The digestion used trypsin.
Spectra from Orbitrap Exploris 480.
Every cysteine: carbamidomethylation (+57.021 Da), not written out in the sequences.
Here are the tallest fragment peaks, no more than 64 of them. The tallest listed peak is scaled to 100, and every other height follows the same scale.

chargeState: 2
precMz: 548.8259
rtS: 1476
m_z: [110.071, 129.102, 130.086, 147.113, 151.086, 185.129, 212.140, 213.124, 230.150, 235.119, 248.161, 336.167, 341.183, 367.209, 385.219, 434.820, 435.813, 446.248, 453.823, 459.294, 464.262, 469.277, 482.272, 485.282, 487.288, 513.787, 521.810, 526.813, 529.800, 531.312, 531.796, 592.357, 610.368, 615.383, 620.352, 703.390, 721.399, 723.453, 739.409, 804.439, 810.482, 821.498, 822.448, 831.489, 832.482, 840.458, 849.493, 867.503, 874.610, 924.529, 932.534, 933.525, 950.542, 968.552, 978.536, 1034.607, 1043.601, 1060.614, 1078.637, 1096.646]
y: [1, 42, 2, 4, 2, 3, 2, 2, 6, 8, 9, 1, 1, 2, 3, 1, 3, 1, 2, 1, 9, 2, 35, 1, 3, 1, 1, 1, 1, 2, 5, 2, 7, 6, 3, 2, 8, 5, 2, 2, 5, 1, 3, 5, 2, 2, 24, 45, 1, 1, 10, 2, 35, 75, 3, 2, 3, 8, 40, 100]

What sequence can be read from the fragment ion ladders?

Precursor neutral mass is 1095.637 Da (m/z 548.8259, charge state 2+).

y ions in order from the C-terminus, measured from water plus a proton (19.018):
y1 147.113: +128.095 = K
y2 248.161: +101.048 = T
y3 385.219: +137.058 = H
y4 482.272: +97.053 = P
y5 610.368: +128.096 = K
y6 723.453: +113.085 = L/I
y7 810.482: +87.029 = S
y8 867.503: +57.021 = G
y9 968.552: +101.049 = T
Step from the last y ion to MH+: 128.09 = K

Reading the b ions from the N-terminus, with a proton (1.007) as the start:
b2 230.150: +229.143 = a gap that fits K + T (order open)
b? 487.288: +257.138 = a gap that fits E + K, or R + T (order open)
b? 615.383: +128.095 = K
b? 849.493: +234.110 = a gap that fits A + Y, or F + S, or H + P (order open)
b? 950.542: +101.049 = T
Final b -> MH+ less water: 128.09 = K

Match = KTGSIKPHTK, mass (calc.) = 1095.640 Da. Telling L from I takes more than these masses.

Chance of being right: 99%
Interpreted peaks: prec = 1096.646, y9 = 968.552, y8 = 867.503, y1-H2O = 129.102, y4 = 482.272, b9 = 950.542, b8 = 849.493, b9-H2O = 932.534, y4-H2O = 464.262, y2 = 248.161, int. PH = 235.119, y5 = 610.368, b6 = 615.383, b2 = 230.150, y7 = 810.482, y6 = 723.453, b8-H2O = 831.489, y1 = 147.113, y3 = 385.219, b5 = 487.288, b5-H2O = 469.277, y3-H2O = 367.209, y5-H2O = 592.357, b2-H2O = 212.140, b2-NH3 = 213.124, y1-NH3 = 130.086, a5 = 459.294, H immonium = 110.071, int. PHT = 336.167, a8 = 821.498